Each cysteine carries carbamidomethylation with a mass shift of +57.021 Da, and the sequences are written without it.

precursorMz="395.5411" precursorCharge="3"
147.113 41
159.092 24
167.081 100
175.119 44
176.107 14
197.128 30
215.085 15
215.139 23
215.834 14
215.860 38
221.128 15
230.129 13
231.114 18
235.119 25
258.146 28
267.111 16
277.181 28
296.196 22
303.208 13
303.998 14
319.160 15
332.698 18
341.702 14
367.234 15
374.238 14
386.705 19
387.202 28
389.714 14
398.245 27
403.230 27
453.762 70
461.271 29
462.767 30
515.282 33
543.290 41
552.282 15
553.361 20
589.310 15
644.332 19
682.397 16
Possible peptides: {"EMELEHIRK": "very high"}
Mods: none; Chemical formula: C50H85N15O16S; Theoretical neutral mass: 1183.6019 Da; Precursor error: -0.4 ppm; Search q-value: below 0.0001; Protein match: Golgin B1 (GOLGB1, A0AAA9SMB5); Residues: 1080-1088; Organism: Bos taurus; Order not fixed by the main ion series: E1-M2, H6-R8
Assignments: 147.113: y1; 553.361: y4; 277.181: y4++; 682.397: y5; 341.702: y5++; 398.245: y6++; 462.767: y7++; 332.698: y5-H2O++; 453.762: y7-H2O++

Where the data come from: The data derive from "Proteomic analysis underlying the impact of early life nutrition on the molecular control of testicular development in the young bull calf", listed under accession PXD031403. The origin of the sample is Bos taurus. Digestion of the proteins employed trypsin. The instrument was Q Exactive, and the fragmentation method was HCD.